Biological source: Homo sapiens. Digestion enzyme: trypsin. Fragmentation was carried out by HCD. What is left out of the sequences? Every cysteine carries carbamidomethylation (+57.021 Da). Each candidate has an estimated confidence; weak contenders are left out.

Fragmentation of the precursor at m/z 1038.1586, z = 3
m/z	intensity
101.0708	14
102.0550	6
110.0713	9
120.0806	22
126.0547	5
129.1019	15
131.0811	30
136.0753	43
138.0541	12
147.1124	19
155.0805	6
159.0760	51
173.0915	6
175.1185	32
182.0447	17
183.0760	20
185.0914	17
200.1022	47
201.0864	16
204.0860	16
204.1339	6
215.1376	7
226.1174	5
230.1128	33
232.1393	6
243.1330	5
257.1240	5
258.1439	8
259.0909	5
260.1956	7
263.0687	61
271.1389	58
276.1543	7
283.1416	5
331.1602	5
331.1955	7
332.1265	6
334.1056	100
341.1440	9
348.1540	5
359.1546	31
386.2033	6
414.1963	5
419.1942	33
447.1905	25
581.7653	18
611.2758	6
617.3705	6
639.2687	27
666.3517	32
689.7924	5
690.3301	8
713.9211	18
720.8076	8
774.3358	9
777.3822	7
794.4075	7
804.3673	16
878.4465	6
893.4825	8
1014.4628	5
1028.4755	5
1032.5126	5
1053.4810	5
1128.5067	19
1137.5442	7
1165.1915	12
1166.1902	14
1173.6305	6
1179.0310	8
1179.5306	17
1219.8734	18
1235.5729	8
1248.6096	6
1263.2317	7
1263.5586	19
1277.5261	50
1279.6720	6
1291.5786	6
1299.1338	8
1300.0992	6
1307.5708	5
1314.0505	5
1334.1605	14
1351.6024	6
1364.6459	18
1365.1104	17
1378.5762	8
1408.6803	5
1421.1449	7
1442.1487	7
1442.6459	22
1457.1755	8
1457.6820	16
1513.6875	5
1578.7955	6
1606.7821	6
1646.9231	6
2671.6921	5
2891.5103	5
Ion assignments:
101.0708,imm. Q
102.0550,imm. E
120.0806,imm. F
129.1019,y1-18
147.1124,y1
183.0760,b2-17
200.1022,b2
258.1439,y2-18
271.1389,b3
276.1543,y2
414.1963,internal NPTT
639.2687,y11^2+
689.7924,y12^2+
690.3301,y6
794.4075,b14-18^2+
804.3673,y7
1128.5067,y19^2+
1179.0310,y20^2+
1179.5306,y20^2+ iso1
1235.5729,y21^2+
1277.5261,y11
1291.5786,y22-17^2+
1300.0992,y22^2+
1378.5762,y12
1421.1449,y24^2+
Best candidate: AQALEELTGFRELFQTPCTDNPTTDEK as its M+1 isotope - high, 90%
Chemical formula: C133H207N35O49S
Monoisotopic mass: 3110.4503 Da
Share of listed intensity explained: 29%
Bonds covered: 12 of 26
Protein: Proliferation marker protein Ki-67 (MKI67, P46013)
Protein positions: 1826-1852
Organism: Homo sapiens
Measured neutral mass: 3111.454 Da (M+1 peak)
Residues the ladder does not order: A1-Q2, L4-E5, G9-Q15, P17-D20, P22-D25